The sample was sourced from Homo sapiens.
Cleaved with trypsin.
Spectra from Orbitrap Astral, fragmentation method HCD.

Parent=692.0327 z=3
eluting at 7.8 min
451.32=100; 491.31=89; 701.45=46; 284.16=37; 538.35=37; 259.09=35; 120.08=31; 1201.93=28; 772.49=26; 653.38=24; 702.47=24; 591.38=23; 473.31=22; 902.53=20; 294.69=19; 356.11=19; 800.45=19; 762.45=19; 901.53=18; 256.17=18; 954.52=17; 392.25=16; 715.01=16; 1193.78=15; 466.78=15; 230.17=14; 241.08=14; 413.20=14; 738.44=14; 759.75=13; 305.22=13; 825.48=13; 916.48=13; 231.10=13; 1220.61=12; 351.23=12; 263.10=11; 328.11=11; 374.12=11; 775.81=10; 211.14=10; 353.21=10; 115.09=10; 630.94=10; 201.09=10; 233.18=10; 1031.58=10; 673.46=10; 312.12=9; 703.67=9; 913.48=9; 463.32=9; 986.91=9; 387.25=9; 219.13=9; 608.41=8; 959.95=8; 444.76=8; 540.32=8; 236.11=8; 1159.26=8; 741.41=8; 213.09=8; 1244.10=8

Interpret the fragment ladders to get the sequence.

The 3+ precursor at m/z 692.0327 corresponds to a neutral mass of 2073.076 Da.

The y ions, taken from the C-terminus, build up from water plus a proton (19.018):
y1 451.32: +432.30 = K(+304.21)
y2 538.35: +87.03 = S
y3 653.38: +115.03 = D
y4 800.45: +147.07 = F
Last y ion to whole peptide (MH+): 1273.63 = a stretch of undetermined residues

Take a proton (1.007) as the start and read the b series from the N-terminus:
b1 392.25: +391.24 = S with the terminal +304.21
b2 491.31: +99.06 = V
b4 701.45: +210.14 = a gap that could be L/I + P
b5 772.49: +71.04 = A
b6 901.53: +129.04 = E

Across the two ladders, b 901.53 to the complement of y 800.45: 373.11 = a stretch of undetermined residues

These singly charged ions give only part of the sequence: [TMTpro]-SV<gap 210.14>AE<gap 373.11>FDSK[TMTpro].

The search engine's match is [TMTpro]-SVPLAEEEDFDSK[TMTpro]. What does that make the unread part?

Gap 210.14 -> PL (210.137)
Gap 373.11 -> EED (373.112)
The whole peptide comes to 2073.076 Da, against 2073.076 measured.

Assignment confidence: high, 99%
What each peak is: 120.08 (F immonium), 305.22 (intact tag), 356.11 (EED-H2O internal), 374.12 (EED internal), 392.25 (b1), 451.32 (y1), 463.32 (a2), 473.31 (b2-H2O), 491.31 (b2), 538.35 (y2), 653.38 (y3), 673.46 (a4), 701.45 (b4), 772.49 (b5), 800.45 (y4), 901.53 (b6), 902.53 (b6 M+1)